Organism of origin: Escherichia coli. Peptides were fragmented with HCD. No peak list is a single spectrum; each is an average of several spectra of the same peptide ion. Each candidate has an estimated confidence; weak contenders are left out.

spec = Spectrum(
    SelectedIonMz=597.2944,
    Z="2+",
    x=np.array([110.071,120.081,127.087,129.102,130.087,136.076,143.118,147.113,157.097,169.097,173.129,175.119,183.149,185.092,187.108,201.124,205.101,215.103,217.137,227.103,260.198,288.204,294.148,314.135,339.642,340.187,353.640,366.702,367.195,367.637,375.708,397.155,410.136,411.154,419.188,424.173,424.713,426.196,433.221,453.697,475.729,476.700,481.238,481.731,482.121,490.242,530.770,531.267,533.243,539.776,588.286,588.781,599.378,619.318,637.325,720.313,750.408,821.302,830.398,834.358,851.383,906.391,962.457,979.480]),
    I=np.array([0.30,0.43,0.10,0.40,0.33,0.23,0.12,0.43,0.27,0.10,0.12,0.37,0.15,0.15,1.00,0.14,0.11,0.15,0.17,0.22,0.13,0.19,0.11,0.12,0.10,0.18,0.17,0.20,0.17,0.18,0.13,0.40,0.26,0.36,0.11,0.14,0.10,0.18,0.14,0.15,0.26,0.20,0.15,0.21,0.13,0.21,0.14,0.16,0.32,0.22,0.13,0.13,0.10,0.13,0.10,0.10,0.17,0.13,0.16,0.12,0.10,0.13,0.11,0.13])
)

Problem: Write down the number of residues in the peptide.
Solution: Residue count: 10.

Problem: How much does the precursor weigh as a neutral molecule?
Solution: 1192.574 Da, where the mass equals 2 times (m/z − 1.00728).

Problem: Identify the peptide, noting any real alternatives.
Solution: DVNDLPELLK and a potassium ion in place of a proton (+37.956 Da), position not fixed by the fragments
Assignment confidence: 0.99

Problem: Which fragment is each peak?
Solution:
y1-H2O	129.102
y1-NH3	130.087
y1	147.113
a2	187.108
b2	215.103
y2	260.198
y6-H2O++	366.702
y6-NH3++	367.195
y6++	375.708
y7-NH3++	424.713
y7++	433.221
y8-H2O++	481.238
y8-NH3++	481.731
y8++	490.242
y9-H2O++	530.770
y9-NH3++	531.267
y9++	539.776
p-H2O++	588.286
p-NH3++	588.781
y5-H2O	619.318
y5	637.325
y6	750.408
b7	821.302
y8-NH3	962.457
y8	979.480

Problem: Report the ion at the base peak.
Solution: The ion a2 accounts for m/z 187.108: the first 2 residues (DV), charge 1+, minus CO.

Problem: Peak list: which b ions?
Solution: b2 and b7.